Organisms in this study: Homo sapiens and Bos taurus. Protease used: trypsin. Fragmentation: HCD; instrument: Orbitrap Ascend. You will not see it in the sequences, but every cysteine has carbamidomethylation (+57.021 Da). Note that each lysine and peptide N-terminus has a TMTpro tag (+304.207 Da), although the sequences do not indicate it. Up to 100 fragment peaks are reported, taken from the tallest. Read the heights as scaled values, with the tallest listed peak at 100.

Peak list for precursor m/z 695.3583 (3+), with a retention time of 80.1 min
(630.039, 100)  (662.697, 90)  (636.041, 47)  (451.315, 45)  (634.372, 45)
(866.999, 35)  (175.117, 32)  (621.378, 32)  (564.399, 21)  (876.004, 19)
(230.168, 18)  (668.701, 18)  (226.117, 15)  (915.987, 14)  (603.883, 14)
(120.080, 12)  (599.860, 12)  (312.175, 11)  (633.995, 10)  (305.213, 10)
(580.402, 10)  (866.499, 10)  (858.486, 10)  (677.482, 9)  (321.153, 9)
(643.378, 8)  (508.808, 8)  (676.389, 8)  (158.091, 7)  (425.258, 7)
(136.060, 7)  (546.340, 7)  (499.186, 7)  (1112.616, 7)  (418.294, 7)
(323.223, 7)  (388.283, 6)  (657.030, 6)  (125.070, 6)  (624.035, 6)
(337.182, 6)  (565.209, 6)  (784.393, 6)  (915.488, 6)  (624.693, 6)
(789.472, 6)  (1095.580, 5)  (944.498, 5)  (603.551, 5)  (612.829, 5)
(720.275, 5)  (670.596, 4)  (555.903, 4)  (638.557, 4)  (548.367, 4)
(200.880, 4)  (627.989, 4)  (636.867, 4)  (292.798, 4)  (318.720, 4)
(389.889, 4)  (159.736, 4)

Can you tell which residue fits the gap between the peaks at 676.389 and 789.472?
A difference of 113.083 is observed; it matches leucine or isoleucine (L/I), residue mass 113.084.

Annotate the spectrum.
662.697 -> precursor-H3PO4(3+) | 175.117 -> y1 | 621.378 -> y5 | 599.860 -> b9-H3PO4(2+) | 312.175 -> y2 | 305.213 -> whole tag | 508.808 -> b7(2+) | 676.389 -> b4 | 158.091 -> y1-NH3 | 425.258 -> y3 | 418.294 -> b1 | 789.472 -> b5

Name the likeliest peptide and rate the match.
1. LSNGLARLS(ph)S(ph)PVLHR, 99%

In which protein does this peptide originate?
Drebrin (DBN1, Q16643, Homo sapiens), residues 133 to 147; the same sequence is also encoded elsewhere (other genes: 1).

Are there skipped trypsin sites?
The number of missed sites is 1: after R7.

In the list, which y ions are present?
y1, y2, y3 and y5.

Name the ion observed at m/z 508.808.
m/z 508.808, ion b7(2+), the first 7 residues (LSNGLAR), charge 2+.